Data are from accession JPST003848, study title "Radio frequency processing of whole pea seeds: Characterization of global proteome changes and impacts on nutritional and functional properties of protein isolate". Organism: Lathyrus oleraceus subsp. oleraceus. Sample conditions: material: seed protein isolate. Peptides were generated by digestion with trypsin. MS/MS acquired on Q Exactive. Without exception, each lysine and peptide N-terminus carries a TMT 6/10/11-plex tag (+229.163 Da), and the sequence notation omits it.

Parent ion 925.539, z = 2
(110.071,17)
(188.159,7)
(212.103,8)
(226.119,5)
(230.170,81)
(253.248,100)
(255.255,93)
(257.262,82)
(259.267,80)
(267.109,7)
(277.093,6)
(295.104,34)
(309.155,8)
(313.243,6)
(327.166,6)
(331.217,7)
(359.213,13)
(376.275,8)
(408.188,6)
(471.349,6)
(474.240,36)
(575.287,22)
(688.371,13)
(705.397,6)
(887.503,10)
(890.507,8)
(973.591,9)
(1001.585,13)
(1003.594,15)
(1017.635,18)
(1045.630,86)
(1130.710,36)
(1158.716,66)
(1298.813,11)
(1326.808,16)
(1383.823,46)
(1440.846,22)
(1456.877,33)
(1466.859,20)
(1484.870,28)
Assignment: EDTIKLPAGTIAY, 0.99
Modifications: only the fixed ones
Intensity explained: 50%
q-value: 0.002
Protein match: Cupin type-1 domain-containing protein (KIW84_055587, A0A9D4WZ10)
Protein positions: 122-134
Species: Pisum sativum
Residues whose order the peaks leave open: P7-A8, I11-Y13
What each peak is:
* 226.119 = internal-PAG
* 230.170 = tag ion
* 327.166 = internal-PAGT
* 331.217 = a1
* 359.213 = b1
* 474.240 = b2
* 575.287 = b3
* 688.371 = b4
* 1017.635 = a5
* 1045.630 = b5
* 1130.710 = a6
* 1158.716 = b6
* 1298.813 = a8
* 1326.808 = b8
* 1383.823 = b9
* 1456.877 = a10
* 1466.859 = b10-H2O
* 1484.870 = b10